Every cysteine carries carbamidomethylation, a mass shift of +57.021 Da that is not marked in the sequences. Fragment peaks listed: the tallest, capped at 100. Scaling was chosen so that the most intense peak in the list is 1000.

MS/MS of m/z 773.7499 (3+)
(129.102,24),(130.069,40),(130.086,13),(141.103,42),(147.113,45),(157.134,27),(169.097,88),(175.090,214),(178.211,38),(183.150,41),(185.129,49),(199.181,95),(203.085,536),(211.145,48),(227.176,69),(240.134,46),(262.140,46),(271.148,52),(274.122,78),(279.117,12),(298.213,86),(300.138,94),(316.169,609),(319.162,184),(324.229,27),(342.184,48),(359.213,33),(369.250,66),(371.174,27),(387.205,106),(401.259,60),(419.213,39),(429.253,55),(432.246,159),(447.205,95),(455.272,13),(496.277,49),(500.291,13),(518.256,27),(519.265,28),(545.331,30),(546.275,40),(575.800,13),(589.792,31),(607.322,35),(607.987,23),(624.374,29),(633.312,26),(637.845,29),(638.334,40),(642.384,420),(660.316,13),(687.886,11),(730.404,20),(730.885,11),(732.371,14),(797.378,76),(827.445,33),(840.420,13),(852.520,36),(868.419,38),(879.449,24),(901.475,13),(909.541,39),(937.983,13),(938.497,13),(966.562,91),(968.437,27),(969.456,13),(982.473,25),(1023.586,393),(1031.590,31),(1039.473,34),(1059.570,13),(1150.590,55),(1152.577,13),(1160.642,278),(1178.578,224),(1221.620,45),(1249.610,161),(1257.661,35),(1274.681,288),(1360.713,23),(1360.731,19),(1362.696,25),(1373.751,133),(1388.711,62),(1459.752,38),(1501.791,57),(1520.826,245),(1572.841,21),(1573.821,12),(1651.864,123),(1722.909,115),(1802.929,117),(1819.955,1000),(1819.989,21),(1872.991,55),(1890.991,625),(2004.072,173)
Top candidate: MALIAPAMFVNHGGGPLPLLGDK (high, 99%)
Chemical formula: C106H171N27O27S2 | Calculated monoisotopic mass: 2318.2279 Da | Share of listed intensity explained: 80% | Precursor neutral mass: 2318.228 Da
Ion assignments:
y1-H2O 129.102
y1-NH3 130.086
internal-AP-CO 141.103
y1 147.113
internal-AL-CO 157.134
internal-AP 169.097
a2 175.090
internal-PL-CO 183.150
internal-AL 185.129
internal-LI-CO 199.181
b2 203.085
internal-PL 211.145
internal-LI 227.176
internal-APA 240.134
y2 262.140
internal-MF 279.117
internal-ALI 298.213
internal-PAM 300.138
b3 316.169
y3 319.162
internal-LPL 324.229
internal-ALIA 369.250
internal-APAM 371.174
a4 401.259
b4 429.253
y4 432.246
internal-PAMF 447.205
y9²⁺ 455.272
internal-PLLGD 496.277
b5 500.291
y5 545.331
internal-PAMFV 546.275
y6-H2O 624.374
y13²⁺ 637.845
y6 642.384
internal-PAMFVN 660.316
y8 852.520
b18-NH3²⁺ 879.449
y18-H2O²⁺ 901.475
y9 909.541
y10 966.562
y11 1023.586
y12 1160.642
y13-NH3 1257.661
y13 1274.681
y14 1373.751
y15 1520.826
y16 1651.864
y17 1722.909
y18-NH3 1802.929
y18 1819.955
y19-H2O 1872.991
y19 1890.991
y20 2004.072

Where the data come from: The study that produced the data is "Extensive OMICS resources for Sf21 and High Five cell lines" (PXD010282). The study's record names Spodoptera frugiperda and Trichoplusia ni. Sample details: strain: High Five; material: cells; extract: tryptic peptides, high pH reversed-phase prefractionated; method: MaxQuant Andromeda peak list, HCD FTMS. enzyme=trypsin. Fragment peaks have been charge-reduced to 1+ wherever their charge could be determined.